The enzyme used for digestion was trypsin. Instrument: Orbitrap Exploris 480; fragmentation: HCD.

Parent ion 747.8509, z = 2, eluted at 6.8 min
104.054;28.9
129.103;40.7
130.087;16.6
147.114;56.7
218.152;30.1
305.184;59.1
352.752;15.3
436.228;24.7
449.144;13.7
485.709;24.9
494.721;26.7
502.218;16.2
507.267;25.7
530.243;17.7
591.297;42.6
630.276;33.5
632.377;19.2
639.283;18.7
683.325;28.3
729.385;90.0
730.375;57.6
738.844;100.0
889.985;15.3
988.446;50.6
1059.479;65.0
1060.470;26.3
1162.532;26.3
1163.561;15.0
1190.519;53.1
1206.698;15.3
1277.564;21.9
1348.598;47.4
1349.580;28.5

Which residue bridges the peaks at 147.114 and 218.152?
A gap of 71.038 fits alanine (A), residue mass 71.037.

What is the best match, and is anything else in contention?
ERSEQAGTEAMSAK
Probability: 0.99

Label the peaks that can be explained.
  147.114 y1
  218.152 y2
  305.184 y3
  436.228 y4
  507.267 y5
  683.325 y13++
  502.218 b4
  630.276 b5
  988.446 b9
  494.721 b9++
  1059.479 b10
  530.243 b10++
  1190.519 b11
  1277.564 b12
  639.283 b12++
  1348.598 b13
  129.103 y1-H2O
  130.087 y1-NH3
  485.709 b9-H2O++
  1162.532 a11
  738.844 precursor-H2O++
  104.054 imm. M

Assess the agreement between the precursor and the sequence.
The m/z calculates to 747.8463, so the error is +6.2 ppm.

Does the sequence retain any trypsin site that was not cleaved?
1 altogether: after R2.

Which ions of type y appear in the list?
y1, y2, y3, y4, y5 and y13.

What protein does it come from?
DNA2/NAM7 helicase-like C-terminal domain-containing protein (C3Y92_02300, A0A4P6HID2, Solidesulfovibrio carbinolicus), residues 582 to 595.